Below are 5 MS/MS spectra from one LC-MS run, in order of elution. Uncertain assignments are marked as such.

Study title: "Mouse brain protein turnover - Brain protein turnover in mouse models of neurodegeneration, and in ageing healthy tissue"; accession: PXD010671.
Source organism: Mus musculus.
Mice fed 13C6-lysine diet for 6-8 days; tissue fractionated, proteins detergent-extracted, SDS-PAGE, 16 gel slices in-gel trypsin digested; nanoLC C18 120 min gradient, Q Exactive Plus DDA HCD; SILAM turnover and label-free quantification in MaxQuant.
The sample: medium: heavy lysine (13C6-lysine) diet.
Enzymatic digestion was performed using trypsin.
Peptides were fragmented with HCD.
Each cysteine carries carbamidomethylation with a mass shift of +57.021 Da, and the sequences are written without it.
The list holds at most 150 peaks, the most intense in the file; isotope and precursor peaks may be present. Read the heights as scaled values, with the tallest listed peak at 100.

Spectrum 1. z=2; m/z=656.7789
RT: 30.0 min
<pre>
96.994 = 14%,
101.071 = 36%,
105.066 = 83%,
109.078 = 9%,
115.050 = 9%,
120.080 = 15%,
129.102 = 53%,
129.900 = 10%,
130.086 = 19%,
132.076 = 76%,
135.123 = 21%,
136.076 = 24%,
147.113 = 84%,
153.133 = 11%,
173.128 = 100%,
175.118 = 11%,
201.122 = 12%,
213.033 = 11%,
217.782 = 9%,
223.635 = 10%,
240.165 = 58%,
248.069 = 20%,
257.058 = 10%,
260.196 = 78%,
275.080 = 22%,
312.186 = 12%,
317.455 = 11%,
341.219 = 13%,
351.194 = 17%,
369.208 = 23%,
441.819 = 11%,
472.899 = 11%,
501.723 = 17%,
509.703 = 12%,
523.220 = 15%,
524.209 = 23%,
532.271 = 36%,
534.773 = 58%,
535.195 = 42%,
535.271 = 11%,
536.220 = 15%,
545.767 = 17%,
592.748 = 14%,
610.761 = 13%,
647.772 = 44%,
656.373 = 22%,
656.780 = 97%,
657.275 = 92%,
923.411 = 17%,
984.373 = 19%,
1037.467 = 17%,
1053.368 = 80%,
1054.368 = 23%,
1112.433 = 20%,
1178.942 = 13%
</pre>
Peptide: SIQGDGEGDGDLK plus a sodium ion in place of a proton (+21.982 Da), site not determined, low
Matched peaks:
y1: 147.113
y2: 260.196
y10: 984.373
y11: 1112.433
b2: 201.122
b5: 523.220
b11: 1053.368
y1-H2O: 129.102
y1-NH3: 130.086
a2: 173.128
p-H2O²⁺: 647.772
p²⁺: 656.780
imm. Q: 101.071
b11 iso1: 1054.368

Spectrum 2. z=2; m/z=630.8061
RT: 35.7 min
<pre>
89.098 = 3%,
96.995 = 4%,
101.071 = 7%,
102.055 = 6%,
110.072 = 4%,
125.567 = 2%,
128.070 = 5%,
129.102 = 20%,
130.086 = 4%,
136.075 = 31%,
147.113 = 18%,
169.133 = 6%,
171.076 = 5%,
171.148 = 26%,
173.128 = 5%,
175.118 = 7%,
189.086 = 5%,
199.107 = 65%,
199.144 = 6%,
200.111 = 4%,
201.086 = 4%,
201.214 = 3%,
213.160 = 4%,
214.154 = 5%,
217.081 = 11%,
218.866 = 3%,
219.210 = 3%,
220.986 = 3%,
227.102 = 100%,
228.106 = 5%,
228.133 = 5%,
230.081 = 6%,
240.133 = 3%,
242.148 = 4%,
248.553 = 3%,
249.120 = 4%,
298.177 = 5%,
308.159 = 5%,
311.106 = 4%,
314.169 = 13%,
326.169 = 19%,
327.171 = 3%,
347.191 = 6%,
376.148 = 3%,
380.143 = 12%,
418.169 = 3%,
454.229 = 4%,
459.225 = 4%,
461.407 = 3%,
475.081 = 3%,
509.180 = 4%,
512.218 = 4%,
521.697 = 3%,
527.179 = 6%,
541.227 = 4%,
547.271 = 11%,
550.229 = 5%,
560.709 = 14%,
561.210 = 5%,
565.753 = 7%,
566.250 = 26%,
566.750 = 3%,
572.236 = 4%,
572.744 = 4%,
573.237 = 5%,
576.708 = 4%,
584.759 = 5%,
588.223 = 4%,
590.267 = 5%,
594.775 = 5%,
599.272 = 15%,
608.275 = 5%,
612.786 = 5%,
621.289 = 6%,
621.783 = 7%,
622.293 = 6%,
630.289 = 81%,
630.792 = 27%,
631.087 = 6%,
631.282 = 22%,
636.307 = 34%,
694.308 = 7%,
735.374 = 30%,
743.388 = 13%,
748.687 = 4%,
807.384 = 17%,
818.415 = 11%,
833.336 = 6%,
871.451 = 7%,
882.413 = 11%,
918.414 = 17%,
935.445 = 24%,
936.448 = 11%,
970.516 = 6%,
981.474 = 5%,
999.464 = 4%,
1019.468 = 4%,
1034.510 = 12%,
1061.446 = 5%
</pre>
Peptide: (+26)-EAVQLM(ox)AEAEK, high
Calculated mass: 1259.6068 Da; Cleavages seen: 7 of 10; Protein's organism: Mus musculus; Order not shown by the fragments: E1-A2, A7-E8, A9-E10
Matched peaks:
y1: 147.113
y3: 347.191
y5: 547.271
y6: 694.308
y7: 807.384
y8: 935.445
y9: 1034.510
b2: 227.102
b3: 326.169
b4: 454.229
y1-H2O: 129.102
y1-NH3: 130.086
y7-CH4SO: 743.388
y8-CH4SO: 871.451
y8-NH3: 918.414
y8-H2O²⁺: 459.225
y9-CH4SO: 970.516
b3-H2O: 308.159
a1: 128.070
a2: 199.107
a3: 298.177
p-NH3²⁺: 622.293
imm. Q: 101.071
imm. E: 102.055
a2 iso1: 200.111
b2 iso1: 228.106
b3 iso1: 327.171
y8 iso1: 936.448

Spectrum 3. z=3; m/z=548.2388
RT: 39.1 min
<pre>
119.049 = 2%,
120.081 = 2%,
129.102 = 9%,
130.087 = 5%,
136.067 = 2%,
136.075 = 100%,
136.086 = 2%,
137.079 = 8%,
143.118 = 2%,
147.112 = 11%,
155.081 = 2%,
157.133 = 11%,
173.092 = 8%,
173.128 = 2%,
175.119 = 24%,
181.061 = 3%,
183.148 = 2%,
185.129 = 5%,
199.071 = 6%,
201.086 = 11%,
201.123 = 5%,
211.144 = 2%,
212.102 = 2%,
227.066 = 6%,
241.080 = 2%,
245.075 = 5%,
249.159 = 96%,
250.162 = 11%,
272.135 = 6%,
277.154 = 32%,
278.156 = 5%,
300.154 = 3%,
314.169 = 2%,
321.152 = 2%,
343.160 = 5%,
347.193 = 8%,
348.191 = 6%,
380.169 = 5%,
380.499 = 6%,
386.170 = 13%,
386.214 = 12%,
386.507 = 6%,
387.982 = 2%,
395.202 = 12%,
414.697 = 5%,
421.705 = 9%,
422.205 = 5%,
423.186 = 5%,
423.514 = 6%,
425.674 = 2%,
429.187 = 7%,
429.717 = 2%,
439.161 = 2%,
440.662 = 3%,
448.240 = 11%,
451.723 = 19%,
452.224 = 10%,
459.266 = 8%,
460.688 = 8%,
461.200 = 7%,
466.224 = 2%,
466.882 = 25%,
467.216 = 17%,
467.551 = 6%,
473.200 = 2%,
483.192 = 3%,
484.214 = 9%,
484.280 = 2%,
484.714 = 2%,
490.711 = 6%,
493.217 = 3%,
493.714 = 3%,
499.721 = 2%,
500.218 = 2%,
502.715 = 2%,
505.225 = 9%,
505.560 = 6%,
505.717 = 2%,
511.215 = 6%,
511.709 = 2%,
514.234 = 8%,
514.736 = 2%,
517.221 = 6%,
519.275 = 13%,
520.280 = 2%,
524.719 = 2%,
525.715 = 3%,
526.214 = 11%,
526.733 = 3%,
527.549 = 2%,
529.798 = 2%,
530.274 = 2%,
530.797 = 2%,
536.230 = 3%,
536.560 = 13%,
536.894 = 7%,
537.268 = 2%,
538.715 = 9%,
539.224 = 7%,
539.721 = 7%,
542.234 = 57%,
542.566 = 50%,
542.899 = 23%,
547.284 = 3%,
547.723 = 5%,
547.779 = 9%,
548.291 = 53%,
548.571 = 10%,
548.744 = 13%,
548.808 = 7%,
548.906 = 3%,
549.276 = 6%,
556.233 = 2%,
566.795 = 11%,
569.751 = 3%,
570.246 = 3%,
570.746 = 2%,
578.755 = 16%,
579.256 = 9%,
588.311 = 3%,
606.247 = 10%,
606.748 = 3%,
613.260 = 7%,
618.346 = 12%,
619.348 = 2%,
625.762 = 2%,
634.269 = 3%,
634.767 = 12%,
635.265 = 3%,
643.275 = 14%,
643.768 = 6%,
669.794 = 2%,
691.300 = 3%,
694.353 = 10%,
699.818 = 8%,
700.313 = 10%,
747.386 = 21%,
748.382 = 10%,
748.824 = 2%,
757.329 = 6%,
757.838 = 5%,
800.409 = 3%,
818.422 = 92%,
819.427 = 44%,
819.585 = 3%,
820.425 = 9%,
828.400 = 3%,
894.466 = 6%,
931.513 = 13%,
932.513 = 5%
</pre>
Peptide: no confident match

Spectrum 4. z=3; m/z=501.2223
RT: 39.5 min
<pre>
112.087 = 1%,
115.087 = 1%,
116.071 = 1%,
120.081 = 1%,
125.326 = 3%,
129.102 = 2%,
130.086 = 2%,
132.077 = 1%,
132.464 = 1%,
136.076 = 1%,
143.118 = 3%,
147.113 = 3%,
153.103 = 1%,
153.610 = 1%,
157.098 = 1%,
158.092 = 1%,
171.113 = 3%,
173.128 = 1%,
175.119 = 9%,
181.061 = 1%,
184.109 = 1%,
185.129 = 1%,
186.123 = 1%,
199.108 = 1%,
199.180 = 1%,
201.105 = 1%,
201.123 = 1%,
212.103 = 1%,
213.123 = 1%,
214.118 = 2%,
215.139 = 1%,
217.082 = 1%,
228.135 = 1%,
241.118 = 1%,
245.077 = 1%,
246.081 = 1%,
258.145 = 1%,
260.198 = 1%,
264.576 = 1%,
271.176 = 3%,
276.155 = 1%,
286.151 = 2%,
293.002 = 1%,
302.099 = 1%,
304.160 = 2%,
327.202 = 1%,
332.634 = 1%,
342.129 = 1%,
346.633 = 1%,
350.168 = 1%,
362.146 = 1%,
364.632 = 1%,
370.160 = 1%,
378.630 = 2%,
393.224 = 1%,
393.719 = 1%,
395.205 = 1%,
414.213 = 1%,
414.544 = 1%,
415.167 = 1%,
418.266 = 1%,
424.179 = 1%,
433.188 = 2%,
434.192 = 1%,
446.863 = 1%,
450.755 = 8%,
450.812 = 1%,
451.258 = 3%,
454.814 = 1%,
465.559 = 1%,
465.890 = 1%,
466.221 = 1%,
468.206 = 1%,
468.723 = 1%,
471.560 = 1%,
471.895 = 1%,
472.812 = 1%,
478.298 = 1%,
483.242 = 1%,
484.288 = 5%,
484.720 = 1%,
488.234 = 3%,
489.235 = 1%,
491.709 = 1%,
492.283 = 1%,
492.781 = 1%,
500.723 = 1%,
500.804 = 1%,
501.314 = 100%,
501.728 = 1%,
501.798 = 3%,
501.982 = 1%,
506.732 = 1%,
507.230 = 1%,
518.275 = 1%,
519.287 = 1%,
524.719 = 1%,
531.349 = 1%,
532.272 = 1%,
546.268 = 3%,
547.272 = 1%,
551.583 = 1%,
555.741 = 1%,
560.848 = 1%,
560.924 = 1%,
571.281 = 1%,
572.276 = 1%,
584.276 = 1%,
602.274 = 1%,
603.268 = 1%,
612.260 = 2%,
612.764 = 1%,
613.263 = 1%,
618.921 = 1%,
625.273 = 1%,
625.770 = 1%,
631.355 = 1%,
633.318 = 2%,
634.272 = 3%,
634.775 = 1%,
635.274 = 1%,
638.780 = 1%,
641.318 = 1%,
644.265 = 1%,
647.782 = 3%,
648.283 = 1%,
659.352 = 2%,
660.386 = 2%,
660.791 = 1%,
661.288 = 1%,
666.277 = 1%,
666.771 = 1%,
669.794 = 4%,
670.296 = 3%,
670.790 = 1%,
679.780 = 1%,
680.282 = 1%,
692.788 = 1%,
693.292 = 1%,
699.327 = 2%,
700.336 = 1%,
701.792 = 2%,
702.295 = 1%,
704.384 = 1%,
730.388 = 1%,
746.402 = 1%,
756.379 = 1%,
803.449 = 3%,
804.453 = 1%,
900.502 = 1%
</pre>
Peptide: VAGM(ox)DVELTVEER and a calcium ion in place of two protons (+37.947 Da), position not fixed by the fragments, high
Protein's organism: Mus musculus
Matched peaks:
y1: 175.119
y2: 304.160
y4: 532.272
y5: 633.318
y6: 746.402
y8²⁺: 506.732
y11²⁺: 666.277
y12²⁺: 701.792
b2: 171.113
b3: 228.135
y1-NH3: 158.092
y2-H2O: 286.151
y11-CH4SO²⁺: 634.272
y12-CH4SO²⁺: 669.794
y12-H2O²⁺: 692.788
b2-H2O: 153.103
a2: 143.118
imm. R-NH3: 112.087
y8²⁺ iso1: 507.230
y11-CH4SO²⁺ iso1: 634.775
y11-CH4SO²⁺ iso2: 635.274
y12-CH4SO²⁺ iso1: 670.296
y12-H2O²⁺ iso1: 693.292
y12²⁺ iso1: 702.295

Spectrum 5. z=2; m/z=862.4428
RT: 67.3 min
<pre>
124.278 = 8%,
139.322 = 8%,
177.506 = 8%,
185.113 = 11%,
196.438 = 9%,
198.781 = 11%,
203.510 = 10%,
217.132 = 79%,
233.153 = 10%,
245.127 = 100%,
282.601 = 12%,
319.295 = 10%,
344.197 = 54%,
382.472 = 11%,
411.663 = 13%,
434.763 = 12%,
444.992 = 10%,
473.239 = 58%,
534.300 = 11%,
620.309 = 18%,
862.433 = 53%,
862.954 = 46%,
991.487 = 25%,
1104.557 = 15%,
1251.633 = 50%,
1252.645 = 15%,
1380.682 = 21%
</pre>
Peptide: (+26)-AFVEFLTDEIKEEK, low
Matched peaks:
y8: 991.487
y9: 1104.557
y10: 1251.633
y11: 1380.682
b2: 245.127
b3: 344.197
b4: 473.239
b5: 620.309
a2: 217.132
p²⁺: 862.433
y10 iso1: 1252.645